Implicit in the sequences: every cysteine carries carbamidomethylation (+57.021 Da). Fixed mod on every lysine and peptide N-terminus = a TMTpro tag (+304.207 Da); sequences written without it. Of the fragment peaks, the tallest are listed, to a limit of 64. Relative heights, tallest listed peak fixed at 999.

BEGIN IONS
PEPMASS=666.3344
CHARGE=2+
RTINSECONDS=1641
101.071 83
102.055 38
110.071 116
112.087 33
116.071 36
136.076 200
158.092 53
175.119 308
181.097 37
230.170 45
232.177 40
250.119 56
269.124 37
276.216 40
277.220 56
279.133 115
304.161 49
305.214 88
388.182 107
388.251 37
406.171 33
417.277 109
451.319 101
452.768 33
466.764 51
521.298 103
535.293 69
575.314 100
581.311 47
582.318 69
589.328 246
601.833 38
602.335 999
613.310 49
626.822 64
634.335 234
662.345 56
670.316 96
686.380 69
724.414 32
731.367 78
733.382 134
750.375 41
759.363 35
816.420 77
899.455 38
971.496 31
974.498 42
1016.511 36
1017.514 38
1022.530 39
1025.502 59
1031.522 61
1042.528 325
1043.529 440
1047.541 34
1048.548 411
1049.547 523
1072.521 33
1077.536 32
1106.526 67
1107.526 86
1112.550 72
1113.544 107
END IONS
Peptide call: M(ox)M(ox)ASGLTER
Confidence: high, 90%
Runners-up: none found
PTMs: oxidation on M1 and oxidation on M2
Molecular formula: C47[13C]7H95N13[15N]2O19S2
Matched intensity: 20%
Bond coverage: 5 of 8
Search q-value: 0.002
Source protein: ATP-binding cassette sub-family F member 2 (ABCF2, Q9UG63)
Protein's organism: Homo sapiens
Measured neutral mass: 1330.654 Da
Assigned peaks: 102.06 (Imm-E); 112.09 (Imm-R-NH3); 158.09 (y1-NH3); 175.12 (y1); 304.16 (y2); 305.21 (tag ion); 388.18 (y3-NH3); 575.31 (y5); 634.34 (precursor-CH4SO++); 662.35 (y6); 670.32 (b3); 733.38 (y7); 750.38 (b5-CH4SO); 816.42 (y8-CH4SO)

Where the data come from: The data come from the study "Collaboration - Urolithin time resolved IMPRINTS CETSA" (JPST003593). The sample was obtained from Homo sapiens. Conditions of this sample: strain: HEK293; material: cells; fraction: 2. The proteins were cleaved with trypsin. Measured on Q Exactive (HCD).